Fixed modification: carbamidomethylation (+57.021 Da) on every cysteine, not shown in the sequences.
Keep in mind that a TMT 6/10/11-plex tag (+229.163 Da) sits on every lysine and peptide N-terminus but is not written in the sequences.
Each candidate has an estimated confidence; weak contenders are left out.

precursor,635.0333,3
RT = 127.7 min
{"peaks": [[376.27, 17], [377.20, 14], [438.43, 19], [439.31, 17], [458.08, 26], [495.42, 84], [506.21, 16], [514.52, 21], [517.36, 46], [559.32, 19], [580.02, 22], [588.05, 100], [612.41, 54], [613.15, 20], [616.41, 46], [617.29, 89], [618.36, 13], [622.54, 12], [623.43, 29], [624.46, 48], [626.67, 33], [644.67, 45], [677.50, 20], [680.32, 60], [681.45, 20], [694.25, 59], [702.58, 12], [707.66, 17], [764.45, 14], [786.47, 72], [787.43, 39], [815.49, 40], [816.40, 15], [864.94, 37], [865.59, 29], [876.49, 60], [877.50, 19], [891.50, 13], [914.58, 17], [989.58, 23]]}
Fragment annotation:
588.05	b9²⁺
495.42	b7²⁺
786.47	y7
680.32	b4
876.49	b6
694.25	b11²⁺
612.41	y11²⁺
616.41	y5
517.36	y4
644.67	b10²⁺
815.49	b13²⁺
787.43	y7 iso1
864.94	b14²⁺
458.08	y8²⁺
989.58	b7
514.52	y9²⁺
681.45	b4 iso1
877.50	b6 iso1
559.32	b8²⁺
914.58	y8
Possible identities: {"YSSIPVIQGIVNEVR": "90%"}
Modified residues: only the fixed ones; Monoisotopic mass: 1902.0778 Da; Bond coverage: 9 of 14; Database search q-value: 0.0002; Observed mass: 1902.078 Da

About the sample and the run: Sample species: Homo sapiens. Recorded for this sample: fraction: 17. Proteins were proteolysed with trypsin. Peptides were fragmented with CID and the spectra were recorded on Orbitrap Fusion Lumos. MS2 resolution: low (0.5 m/z tolerance).